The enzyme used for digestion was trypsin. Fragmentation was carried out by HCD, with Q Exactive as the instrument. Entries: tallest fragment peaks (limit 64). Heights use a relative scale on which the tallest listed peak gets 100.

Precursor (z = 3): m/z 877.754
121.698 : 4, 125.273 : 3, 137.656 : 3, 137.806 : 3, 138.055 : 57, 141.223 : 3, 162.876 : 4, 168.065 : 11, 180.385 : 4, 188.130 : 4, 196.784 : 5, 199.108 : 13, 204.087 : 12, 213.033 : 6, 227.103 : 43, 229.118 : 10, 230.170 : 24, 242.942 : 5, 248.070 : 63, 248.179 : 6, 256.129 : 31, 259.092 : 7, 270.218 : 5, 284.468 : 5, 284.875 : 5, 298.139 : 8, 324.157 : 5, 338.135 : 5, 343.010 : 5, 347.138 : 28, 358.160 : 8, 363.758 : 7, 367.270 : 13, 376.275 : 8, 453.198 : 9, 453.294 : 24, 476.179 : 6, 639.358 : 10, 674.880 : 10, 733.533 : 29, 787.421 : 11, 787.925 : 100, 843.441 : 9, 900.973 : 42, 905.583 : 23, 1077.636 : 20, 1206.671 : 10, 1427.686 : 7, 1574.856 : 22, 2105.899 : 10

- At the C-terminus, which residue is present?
  It is lysine (K).

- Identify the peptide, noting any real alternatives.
  SC(cam)VEEPEPEPEAAEGDGDK(tmt)K(tmt), firm

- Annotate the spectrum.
  376.275 → y1
733.533 → y2
367.270 → y2++
905.583 → y4
453.294 → y4++
1077.636 → y6
1206.671 → y7
639.358 → y8++
674.880 → y9++
787.925 → y11++
900.973 → y13++
248.070 → b2
347.138 → b3
476.179 → b4
843.441 → y12-H2O++
199.108 → int EP-CO
227.103 → int EP
229.118 → int VE
259.092 → int EE
298.139 → int PEA
324.157 → int PEP
358.160 → int VEE
453.198 → int EPEP
230.170 → whole tag

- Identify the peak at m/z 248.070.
  Ion: b2. m/z: 248.070. Corresponds to the first 2 residues (SC), charge 1+.

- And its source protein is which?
  Hepatoma-derived growth factor (HDGF, P51858), residues 107 to 126.

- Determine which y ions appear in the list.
  y1, y2, y4, y6, y7, y8, y9, y11 and y13.

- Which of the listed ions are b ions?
  b2, b3 and b4.